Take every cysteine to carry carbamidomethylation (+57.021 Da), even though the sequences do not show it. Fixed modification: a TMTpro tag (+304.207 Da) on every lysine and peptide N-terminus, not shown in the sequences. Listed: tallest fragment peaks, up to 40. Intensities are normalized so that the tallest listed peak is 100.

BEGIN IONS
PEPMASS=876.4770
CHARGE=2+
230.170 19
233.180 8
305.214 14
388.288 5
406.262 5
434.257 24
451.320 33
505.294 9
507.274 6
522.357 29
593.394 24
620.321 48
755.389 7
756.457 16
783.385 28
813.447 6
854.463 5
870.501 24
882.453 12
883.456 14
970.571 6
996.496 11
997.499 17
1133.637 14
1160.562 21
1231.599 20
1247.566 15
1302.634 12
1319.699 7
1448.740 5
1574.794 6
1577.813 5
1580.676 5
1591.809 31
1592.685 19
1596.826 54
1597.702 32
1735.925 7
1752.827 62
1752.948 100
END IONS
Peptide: EADYVNYAAK (prob. 99%)
Modified residues: only the fixed ones; Elemental formula: C67[13C]14H124N14[15N]4O24; Precursor error: +0.4 ppm; Matched intensity: 37%; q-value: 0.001; Protein: Heme-binding protein 1 (HEBP1, A0A9F2KVR3); Protein's organism: Python bivittatus
Peak labels:
620.321,b_3+
451.320,y_1+
522.357,y_2+
783.385,b_4+
593.394,y_3+
870.501,y_5+
434.257,b_1+
756.457,y_4+
305.214,whole tag
882.453,b_5+
996.496,b_6+
505.294,b_2+
755.389,a_4+
406.262,a_1+
854.463,a_5+

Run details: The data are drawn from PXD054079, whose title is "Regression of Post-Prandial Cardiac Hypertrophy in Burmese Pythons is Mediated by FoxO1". The sample comes from Python bivittatus. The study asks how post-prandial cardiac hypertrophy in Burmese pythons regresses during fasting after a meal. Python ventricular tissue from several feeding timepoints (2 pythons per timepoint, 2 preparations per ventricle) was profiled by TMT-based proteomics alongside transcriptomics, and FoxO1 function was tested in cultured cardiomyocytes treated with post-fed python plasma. Proteolysis: trypsin. The instrument in this experiment was Q Exactive HF-X. Peaks come from MaxQuant's processed lists, in which most multiply charged fragments are given as 1+.